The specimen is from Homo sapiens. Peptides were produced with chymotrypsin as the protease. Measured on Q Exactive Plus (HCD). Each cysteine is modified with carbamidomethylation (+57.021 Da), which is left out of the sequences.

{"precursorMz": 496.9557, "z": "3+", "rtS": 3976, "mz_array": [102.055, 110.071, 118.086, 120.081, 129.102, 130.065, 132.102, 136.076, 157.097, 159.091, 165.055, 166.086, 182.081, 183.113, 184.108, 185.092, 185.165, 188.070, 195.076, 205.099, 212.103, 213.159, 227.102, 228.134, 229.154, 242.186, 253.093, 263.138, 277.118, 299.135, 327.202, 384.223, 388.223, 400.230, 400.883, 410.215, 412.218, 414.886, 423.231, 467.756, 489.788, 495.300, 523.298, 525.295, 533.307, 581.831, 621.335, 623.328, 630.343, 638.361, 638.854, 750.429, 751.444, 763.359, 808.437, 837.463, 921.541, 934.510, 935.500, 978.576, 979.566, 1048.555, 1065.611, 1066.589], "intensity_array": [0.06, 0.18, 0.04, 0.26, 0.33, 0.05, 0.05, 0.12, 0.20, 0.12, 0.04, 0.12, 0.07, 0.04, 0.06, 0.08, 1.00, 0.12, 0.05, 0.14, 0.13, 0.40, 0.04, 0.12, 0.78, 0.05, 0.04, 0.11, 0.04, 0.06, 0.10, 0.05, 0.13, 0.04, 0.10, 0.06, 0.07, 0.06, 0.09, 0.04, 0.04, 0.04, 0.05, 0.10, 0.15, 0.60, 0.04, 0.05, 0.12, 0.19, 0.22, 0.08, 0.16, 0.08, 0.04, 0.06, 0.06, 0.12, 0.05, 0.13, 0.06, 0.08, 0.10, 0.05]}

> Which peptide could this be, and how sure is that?
VINPSGGLISKGHPL 99%

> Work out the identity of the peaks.
ion	m/z
immonium H	110.07
y1	132.10
internal-PS-CO	157.10
internal-NP-CO	184.11
internal-PS	185.09
a2	185.17
internal-NP	212.10
b2	213.16
internal-IN	228.13
y2	229.15
internal-NPS	299.14
b3	327.20
y12^3	388.22
internal-SKGH	410.22
internal-INPS	412.22
y4	423.23
y10^2	489.79
b11-NH3^2	525.30
y11^2	533.31
y12^2	581.83
y6-NH3	621.34
y13-NH3^2	630.34
y6	638.36
y13^2	638.85
y7	751.44
y9	921.54
y10	978.58
y11	1065.61